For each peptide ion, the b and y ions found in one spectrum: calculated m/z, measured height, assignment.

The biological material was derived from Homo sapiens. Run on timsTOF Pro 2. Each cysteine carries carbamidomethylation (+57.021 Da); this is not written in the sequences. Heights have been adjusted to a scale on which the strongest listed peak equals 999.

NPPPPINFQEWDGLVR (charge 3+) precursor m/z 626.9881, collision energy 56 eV
175.119 963 y1
212.103 549 b2
309.156 592 b3
387.271 378 y3
406.208 478 b4
444.293 928 y4
503.261 335 b5
559.320 663 y5
616.345 350 b6
730.388 999 b7
745.399 778 y6
785.904 464 y13²⁺
874.442 749 y7
877.457 314 b8
1002.500 221 y8
1005.515 228 b9
1149.569 507 y9
1263.612 200 y10
1473.749 371 y12

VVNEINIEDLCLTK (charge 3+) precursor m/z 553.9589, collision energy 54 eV
199.144 628 b2
248.160 621 y2
313.187 682 b3
361.245 607 y3
375.197 587 y6²⁺
442.230 452 b4
521.275 67 y4
555.314 635 b5
634.359 999 y5
731.366 88 y12²⁺
749.386 425 y6
782.441 135 b7
878.429 776 y7
991.513 500 y8
1105.556 182 y9

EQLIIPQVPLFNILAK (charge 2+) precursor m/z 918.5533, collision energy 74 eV
258.108 621 b2
331.234 257 y3
371.193 999 b3
484.277 225 b4
558.361 220 y5
597.361 257 b5
705.429 292 y6
822.472 216 b7
915.566 320 y8
1014.635 40 y9
1142.693 45 y10
1239.746 801 y11
1352.830 270 y12
1465.914 266 y13
1578.998 207 y14

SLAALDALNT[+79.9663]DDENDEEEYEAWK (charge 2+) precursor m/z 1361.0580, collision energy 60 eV
147.113 768 y1
272.160 670 b3
333.192 615 y2
343.198 241 b4
404.229 483 y3
456.282 615 b5
533.272 999 y4
571.309 505 b6
642.346 867 b7
696.335 714 y5
825.378 461 y6
954.420 593 y7
1083.463 406 y8
1312.533 318 y10
1441.575 99 y11
1556.602 362 y12
1852.643 384 y14

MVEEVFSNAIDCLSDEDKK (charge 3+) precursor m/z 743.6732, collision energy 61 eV
231.116 77 b2
275.208 666 y2
360.159 470 b3
390.235 393 y3
489.201 273 b4
497.729 546 y8²⁺
519.277 316 y4
555.243 734 y9²⁺
634.304 307 y5
721.336 999 y6
735.338 435 b6
747.841 572 y13²⁺
821.375 452 y14²⁺
834.420 359 y7
870.909 427 y15²⁺
994.451 461 y8
999.952 512 y17²⁺
1007.450 196 b9
1109.478 487 y9
1222.562 316 y10
1407.642 77 y12
1494.674 154 y13
1641.742 384 y14

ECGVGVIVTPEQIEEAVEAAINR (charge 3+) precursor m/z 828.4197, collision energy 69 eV
289.162 771 y2
337.185 438 y6²⁺
347.102 358 b3
402.246 561 y3
446.170 426 b4
473.283 450 y4
503.192 475 b5
544.320 284 y5
602.260 999 b6
673.363 654 y6
715.344 358 b7
736.373 407 y13²⁺
772.431 475 y7
784.899 592 y14²⁺
814.413 265 b8
843.468 395 y8
915.460 123 b9
972.511 123 y9
1101.553 500 y10
1214.638 68 y11
1269.614 55 b12
1342.696 62 y12
1382.698 68 b13
1568.792 339 y14
1669.839 123 y15

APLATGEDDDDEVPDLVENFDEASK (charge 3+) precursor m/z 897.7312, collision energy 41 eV
147.113 999 y1
169.097 206 b2
234.145 126 y2
282.181 277 b3
305.182 140 y3
353.218 228 b4
434.225 313 y4
454.266 181 b5
511.287 66 b6
549.251 296 y5
640.330 145 b7
682.322 143 y12²⁺
696.320 335 y6
755.357 69 b8
810.363 412 y7
870.384 140 b9
939.405 318 y8
985.411 247 b10
1038.474 198 y9
1100.438 291 b11
1151.558 88 y10
1229.480 184 b12
1266.585 159 y11
1328.549 132 b13
1363.638 132 y12
1462.706 58 y13

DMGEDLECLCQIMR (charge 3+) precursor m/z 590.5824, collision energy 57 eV
247.075 627 b2
274.155 291 y4²⁺
304.096 263 b3
306.159 699 y2
419.243 999 y3
433.139 490 b4
547.302 736 y4
548.166 327 b5
661.250 400 b6
707.333 354 y5
820.417 690 y6
980.447 390 y7
1109.490 427 y8
1222.574 418 y9